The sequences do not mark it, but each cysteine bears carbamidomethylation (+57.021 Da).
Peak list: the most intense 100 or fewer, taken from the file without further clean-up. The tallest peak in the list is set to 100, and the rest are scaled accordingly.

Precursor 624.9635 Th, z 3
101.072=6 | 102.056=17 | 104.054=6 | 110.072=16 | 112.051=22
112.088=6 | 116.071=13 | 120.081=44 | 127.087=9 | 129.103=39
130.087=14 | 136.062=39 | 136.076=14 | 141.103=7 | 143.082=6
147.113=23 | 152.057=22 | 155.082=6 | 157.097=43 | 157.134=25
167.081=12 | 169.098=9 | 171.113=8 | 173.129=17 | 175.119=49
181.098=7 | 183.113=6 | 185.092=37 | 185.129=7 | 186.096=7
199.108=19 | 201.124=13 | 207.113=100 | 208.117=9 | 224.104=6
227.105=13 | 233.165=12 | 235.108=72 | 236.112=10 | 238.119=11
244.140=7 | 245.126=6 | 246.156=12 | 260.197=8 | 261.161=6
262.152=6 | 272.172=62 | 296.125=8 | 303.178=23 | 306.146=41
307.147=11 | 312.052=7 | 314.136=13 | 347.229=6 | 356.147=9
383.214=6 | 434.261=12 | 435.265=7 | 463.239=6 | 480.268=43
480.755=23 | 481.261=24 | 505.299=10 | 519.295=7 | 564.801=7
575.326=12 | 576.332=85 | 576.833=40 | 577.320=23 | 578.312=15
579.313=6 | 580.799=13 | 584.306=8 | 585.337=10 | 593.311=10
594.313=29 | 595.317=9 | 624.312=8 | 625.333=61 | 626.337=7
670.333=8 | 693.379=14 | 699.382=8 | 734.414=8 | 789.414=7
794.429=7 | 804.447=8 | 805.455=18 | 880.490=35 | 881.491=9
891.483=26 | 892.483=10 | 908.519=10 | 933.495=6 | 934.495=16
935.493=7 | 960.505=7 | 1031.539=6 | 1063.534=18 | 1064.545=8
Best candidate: SFAIGNGPAS[Phospho]PTVNPHAR
How sure: 0.99
Not ruled out: none
PTMs: phosphorylation on S10 | Calculated monoisotopic mass: 1871.8680 Da | Precursor mass error: +0.4 ppm | Intensity explained: 34% | Protein: Uncharacterized protein (NCU07238, Q7RWA8) | Protein positions: 66-83 | Organism: Neurospora crassa | Measured neutral mass: 1871.869 Da | Peptide ends: one end was not made by the enzyme
Interpreted peaks: 110.072 (imm H), 112.088 (imm R-NH3), 120.081 (imm F), 175.119 (y1), 207.113 (a2), 208.117 (a2 isotope), 235.108 (b2), 236.112 (b2 isotope), 246.156 (y2), 306.146 (b3), 307.147 (b3 isotope), 383.214 (y3), 463.239 (y4-NH3), 480.268 (y4), 480.755 (y9-H3PO4++), 481.261 (y9-H3PO4++ isotope), 564.801 (y11-H3PO4++), 593.311 (y12-H3PO4++), 594.313 (y5), 595.317 (y5 isotope), 693.379 (y6), 794.429 (y7), 891.483 (y8), 892.483 (y8 isotope), 960.505 (y9-H3PO4), 1031.539 (y10-H3PO4)

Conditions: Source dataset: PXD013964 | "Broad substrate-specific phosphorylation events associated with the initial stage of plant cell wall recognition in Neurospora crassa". Sampled organism(s): Neurospora crassa. Protein cleavage by trypsin. Instrument = Q Exactive.